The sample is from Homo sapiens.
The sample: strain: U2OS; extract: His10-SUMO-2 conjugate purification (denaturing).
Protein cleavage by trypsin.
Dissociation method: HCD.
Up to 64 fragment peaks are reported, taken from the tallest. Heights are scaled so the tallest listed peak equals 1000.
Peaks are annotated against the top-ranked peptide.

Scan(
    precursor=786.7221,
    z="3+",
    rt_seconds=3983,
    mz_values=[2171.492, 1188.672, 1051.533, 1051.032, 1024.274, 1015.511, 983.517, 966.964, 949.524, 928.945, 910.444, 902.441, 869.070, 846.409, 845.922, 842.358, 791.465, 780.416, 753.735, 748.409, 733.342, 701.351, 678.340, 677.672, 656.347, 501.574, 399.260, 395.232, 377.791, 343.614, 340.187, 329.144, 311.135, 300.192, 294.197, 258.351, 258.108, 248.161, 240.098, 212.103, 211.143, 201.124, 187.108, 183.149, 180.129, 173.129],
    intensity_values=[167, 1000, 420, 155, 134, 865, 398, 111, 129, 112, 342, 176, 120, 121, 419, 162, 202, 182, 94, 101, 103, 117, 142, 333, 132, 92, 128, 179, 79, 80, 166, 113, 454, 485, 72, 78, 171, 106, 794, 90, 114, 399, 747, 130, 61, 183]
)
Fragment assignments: 248.16 y2, 395.23 y3, 791.47 y7, 949.52 y9, 1188.67 y12, 845.92 y16^2+, 910.44 y17^2+, 966.96 y18^2+, 1015.51 y19^2+, 1051.03 y20^2+, 258.11 b2, 329.14 b3, 983.52 y19-CH4SO^2+, 240.10 b2-H2O, 311.14 b3-H2O, 173.13 int LS-CO, 183.15 int PL-CO, 187.11 int SV, 201.12 int LS, 211.14 int PL, 300.19 int LSV, 340.19 int PLE
Possible sequences:
* EQAPLEM(+15.99)SMHPAASAPLSVFTK	tentative
* EQAPLEMSM(+15.99)HPAASAPLSVFTK	tentative